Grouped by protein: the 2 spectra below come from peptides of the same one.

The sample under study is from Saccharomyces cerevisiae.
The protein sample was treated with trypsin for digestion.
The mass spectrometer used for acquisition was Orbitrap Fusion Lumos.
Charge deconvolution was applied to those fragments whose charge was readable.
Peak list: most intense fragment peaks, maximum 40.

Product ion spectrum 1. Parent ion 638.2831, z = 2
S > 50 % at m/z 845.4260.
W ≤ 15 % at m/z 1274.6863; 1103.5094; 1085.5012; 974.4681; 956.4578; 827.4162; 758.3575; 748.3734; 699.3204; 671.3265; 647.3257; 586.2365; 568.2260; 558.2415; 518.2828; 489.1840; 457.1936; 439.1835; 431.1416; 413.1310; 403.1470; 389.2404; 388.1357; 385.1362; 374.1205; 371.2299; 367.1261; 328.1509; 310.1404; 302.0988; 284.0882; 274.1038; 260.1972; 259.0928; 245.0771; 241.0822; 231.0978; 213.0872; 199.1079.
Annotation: PT internal (199.1079), TE-H2O internal (213.0872), TE internal (231.0978), EE-H2O internal (241.0822), DE internal (245.0771), EE internal (259.0928), y2 (260.1972), a3 (274.1038), b3-H2O (284.0882), b3 (302.0988), EPT-H2O internal (310.1404), EPT internal (328.1509), y3-H2O (371.2299), DEE internal (374.1205), EEE internal (388.1357), y3 (389.2404), a4 (403.1470), b4-H2O (413.1310), b4 (431.1416), EEPT internal (457.1936), TEEE internal (489.1840), y4 (518.2828), PTEEE internal (586.2365), y5 (647.3257), PTEEEI internal (699.3204), y6 (748.3734), y7-H2O (827.4162), y7 (845.4260), y8-H2O (956.4578), y8 (974.4681), y9-H2O (1085.5012), y9 (1103.5094)
Match: GDEEPTEEEIK
Match confidence: very high, 99%

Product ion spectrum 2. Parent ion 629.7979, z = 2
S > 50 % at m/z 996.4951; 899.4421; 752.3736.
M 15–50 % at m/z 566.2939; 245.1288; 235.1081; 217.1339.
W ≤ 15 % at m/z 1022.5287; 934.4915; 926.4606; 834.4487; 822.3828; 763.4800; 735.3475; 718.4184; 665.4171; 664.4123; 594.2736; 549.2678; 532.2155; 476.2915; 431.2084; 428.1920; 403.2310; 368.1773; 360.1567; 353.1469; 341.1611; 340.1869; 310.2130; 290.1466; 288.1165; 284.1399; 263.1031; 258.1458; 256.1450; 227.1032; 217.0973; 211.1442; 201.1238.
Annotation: FP-CO internal (217.1339), a2 (235.1081), FP internal (245.1288), b2 (263.1031), y2 (290.1466), b3 (360.1567), y5-NH3^2 (368.1773), y3 (403.2310), PFW internal (431.2084), y4-NH3 (549.2678), y4 (566.2939), PFWY internal (594.2736), y5-NH3 (735.3475), y5 (752.3736), PFWYLD internal (822.3828), y6 (899.4421), y7 (996.4951)
Match: DFPFWYLDR
Match confidence: very high, 99%

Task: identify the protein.
ARF guanine-nucleotide exchange factor 2 (GEA2, P39993).

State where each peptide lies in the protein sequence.
DFPFWYLDR (738-746), GDEEPTEEEIK (1004-1014).

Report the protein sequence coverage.
That is 20 of 1459 residues, so 1%.